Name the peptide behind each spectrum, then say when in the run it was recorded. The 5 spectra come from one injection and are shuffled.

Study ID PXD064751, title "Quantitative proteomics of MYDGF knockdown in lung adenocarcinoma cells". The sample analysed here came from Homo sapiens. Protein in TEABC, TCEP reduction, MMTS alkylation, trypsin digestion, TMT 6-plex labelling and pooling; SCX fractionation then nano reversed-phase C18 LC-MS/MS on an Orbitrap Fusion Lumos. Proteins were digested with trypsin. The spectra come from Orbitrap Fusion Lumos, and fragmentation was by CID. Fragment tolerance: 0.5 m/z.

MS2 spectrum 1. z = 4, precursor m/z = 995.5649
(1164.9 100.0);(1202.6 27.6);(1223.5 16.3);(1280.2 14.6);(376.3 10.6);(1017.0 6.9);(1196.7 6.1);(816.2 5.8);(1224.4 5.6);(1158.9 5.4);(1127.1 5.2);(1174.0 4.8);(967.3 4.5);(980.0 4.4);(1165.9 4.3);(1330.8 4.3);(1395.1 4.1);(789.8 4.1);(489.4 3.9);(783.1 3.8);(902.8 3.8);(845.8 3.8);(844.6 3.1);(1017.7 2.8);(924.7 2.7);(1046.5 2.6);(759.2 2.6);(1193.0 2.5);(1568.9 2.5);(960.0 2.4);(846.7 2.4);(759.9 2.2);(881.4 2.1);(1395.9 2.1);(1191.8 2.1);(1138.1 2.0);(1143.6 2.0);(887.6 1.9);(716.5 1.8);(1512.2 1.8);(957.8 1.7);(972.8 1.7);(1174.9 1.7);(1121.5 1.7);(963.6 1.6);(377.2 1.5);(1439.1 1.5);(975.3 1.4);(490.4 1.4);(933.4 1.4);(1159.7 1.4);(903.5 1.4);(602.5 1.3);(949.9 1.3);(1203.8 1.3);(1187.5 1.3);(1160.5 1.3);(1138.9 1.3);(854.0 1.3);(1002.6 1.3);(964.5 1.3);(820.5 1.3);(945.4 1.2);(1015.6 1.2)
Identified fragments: 376.3 y1+, 489.4 y2+, 844.6 y5+, 1191.8 y8+, 902.8 b11++, 967.3 b12++, 1223.5 b17++, 1280.2 b18++, 1395.1 b20++, 1164.9 b16-H2O++, 490.4 y2+ 13C
Interpretation: (tmt)-M(ox)PYQEIK(tmt)NVILEVNEAVLTESM(ox)IQNLIK(tmt)
Confidence in the match: high, 99%
Recorded at 53.2 min

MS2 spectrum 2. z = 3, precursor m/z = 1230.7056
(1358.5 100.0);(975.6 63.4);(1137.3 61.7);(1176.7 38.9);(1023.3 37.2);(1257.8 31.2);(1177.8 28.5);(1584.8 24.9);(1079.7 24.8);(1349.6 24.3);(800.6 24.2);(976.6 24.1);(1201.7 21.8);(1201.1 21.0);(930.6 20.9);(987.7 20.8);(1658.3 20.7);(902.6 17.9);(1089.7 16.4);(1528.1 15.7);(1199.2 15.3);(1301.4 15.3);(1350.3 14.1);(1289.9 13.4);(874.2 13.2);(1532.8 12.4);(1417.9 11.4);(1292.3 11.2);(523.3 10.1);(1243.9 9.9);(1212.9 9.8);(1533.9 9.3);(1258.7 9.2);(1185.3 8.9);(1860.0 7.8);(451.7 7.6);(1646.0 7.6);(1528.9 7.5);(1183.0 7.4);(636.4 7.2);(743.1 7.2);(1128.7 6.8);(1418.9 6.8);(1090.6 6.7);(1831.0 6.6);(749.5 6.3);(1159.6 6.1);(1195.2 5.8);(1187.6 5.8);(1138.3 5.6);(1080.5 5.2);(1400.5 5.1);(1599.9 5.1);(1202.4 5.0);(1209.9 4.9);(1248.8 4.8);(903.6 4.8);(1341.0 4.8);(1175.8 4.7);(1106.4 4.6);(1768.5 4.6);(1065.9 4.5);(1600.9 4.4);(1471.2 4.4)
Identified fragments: 523.3 y2+, 636.4 y3+, 749.5 y4+, 975.6 y6+, 1089.7 y7+, 1176.7 y8+, 1289.9 y9+, 1417.9 y10+, 1532.8 y11+, 1646.0 y12+, 1831.0 y14+, 902.6 b4+, 451.7 b4++, 1243.9 b8+, 743.1 b10++, 1599.9 b11+, 800.6 b11++, 874.2 b12++, 1860.0 b13+, 930.6 b13++, 987.7 b14++, 1023.3 b15++, 1079.7 b16++, 1137.3 b17++, 1201.1 b18++, 1257.8 b19++, 1301.4 b20++, 1358.5 b21++, 1471.2 b23++, 1528.1 b24++, 1584.8 b25++, 1658.3 b26++, 1248.8 b19-H2O++, 1292.3 b20-H2O++, 1349.6 b21-H2O++ or b21-NH3++, 903.6 b4+ 13C, 976.6 y6+ 13C, 1090.6 y7+ 13C, 1177.8 y8+ 13C, 1418.9 y10+ 13C, 1533.9 y11+ 13C, 1600.9 b11+ 13C
Interpretation: (tmt)-SK(tmt)LDQGGVIQDFINALDQLSNPELLFK(tmt)
Confidence in the match: high, 99%
Recorded at 55.6 min

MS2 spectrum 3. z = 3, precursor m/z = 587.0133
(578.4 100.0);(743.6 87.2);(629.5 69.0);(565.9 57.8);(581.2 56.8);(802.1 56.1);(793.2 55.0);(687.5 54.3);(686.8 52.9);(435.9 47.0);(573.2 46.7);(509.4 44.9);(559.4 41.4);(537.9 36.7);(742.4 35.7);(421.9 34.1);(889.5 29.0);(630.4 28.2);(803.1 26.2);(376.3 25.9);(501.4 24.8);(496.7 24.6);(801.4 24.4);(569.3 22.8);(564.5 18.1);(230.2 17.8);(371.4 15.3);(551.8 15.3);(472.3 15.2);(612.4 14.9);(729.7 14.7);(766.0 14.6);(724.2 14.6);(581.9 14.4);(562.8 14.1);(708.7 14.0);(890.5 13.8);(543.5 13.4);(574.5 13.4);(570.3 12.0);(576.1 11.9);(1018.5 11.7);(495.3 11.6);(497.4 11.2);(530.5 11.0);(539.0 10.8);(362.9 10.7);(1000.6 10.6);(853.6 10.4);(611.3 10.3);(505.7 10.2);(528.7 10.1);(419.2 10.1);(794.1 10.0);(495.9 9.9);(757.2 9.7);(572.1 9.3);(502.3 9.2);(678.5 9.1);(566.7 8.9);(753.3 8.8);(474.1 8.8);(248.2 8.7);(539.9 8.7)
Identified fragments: 501.4 y4+, 629.5 y5+, 742.4 y6+, 889.5 y7+, 1018.5 y8+, 371.4 b5++, 435.9 b6++, 509.4 b7++, 565.9 b8++, 686.8 b10++, 743.6 b11++, 793.2 b12++, 611.3 y5-H2O+, 612.4 y5-NH3+, 497.4 b3-NH3+, 581.2 prec-H2O+++, 502.3 y4+ 13C, 630.4 y5+ 13C, 890.5 y7+ 13C
Interpretation: (tmt)-RAGLNEFIQNLVR
Confidence in the match: high, 99%
Recorded at 41.9 min

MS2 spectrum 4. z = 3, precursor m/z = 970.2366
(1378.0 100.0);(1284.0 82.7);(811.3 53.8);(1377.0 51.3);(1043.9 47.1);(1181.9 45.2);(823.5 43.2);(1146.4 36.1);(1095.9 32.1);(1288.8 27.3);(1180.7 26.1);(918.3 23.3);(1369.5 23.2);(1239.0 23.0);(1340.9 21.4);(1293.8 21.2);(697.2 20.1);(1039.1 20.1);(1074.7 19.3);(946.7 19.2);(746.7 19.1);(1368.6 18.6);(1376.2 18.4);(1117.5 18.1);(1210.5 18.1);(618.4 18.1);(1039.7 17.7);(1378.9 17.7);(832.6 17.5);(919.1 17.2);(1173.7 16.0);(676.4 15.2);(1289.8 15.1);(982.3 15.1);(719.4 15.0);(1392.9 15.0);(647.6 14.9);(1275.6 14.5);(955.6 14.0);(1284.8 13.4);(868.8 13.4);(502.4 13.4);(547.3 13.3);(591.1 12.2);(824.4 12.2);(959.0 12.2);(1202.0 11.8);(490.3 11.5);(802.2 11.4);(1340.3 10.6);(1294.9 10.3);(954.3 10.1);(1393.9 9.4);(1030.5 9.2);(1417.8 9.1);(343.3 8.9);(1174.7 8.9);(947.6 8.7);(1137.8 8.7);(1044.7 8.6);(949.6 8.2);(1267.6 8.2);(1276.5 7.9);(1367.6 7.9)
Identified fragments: 547.3 y3+, 676.4 y4+, 823.5 y5+, 1180.7 y6+, 591.1 y6++, 1293.8 y7+, 647.6 y7++, 1392.9 y8+, 697.2 y8++, 746.7 y9++, 811.3 y10++, 868.8 y11++, 918.3 y12++, 982.3 y14++, 1039.1 y15++, 1095.9 y16++, 1146.4 y17++, 1210.5 y18++, 1284.0 y19++, 343.3 b1+, 490.3 b2+, 618.4 b3+, 719.4 b4+, 832.6 b5+, 946.7 b6+, 1074.7 b8+, 1173.7 b9+, 1288.8 b10+, 1417.8 b11+, 1043.9 b15++, 1117.5 b16++, 1181.9 b17++, 1239.0 b18++, 1267.6 b19++, 824.4 y5+ 13C, 947.6 b6+ 13C, 1174.7 b9+ 13C, 1289.8 b10+ 13C, 1294.9 y7+ 13C, 1393.9 y8+ 13C
Interpretation: (tmt)-IFQTLNGAVDEVVLK(tmt)FENGK(tmt)
Confidence in the match: high, 99%
Recorded at 52.9 min

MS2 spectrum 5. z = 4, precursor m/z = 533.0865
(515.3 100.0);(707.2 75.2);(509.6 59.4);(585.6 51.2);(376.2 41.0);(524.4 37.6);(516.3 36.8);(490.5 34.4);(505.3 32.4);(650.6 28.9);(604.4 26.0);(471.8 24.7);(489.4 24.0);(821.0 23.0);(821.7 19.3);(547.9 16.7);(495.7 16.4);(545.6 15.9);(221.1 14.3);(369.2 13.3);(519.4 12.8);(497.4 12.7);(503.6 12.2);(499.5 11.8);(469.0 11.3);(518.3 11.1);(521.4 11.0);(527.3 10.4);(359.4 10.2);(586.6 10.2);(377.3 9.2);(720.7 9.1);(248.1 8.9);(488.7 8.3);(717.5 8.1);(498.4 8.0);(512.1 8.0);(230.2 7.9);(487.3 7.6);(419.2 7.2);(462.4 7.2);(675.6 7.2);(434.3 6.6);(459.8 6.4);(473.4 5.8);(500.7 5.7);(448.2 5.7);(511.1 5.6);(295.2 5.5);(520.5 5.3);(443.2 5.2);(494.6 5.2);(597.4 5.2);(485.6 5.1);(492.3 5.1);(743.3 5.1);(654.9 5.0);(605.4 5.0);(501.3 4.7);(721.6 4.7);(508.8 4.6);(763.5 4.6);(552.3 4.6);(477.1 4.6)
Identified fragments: 376.2 y1+, 489.4 y2+, 604.4 y3+, 717.5 y4+, 499.5 b2+, 495.7 b7++, 545.6 b8++, 650.6 b10++, 707.2 b11++, 763.5 b12++, 821.0 b13++, 552.3 b3-H2O+, 359.4 y4++ or y1-NH3+, 377.3 y1+ 13C, 605.4 y3+ 13C
Interpretation: (tmt)-RLAADFSVPLIIDIK(tmt)
Confidence in the match: high, 98%
Recorded at 45.1 min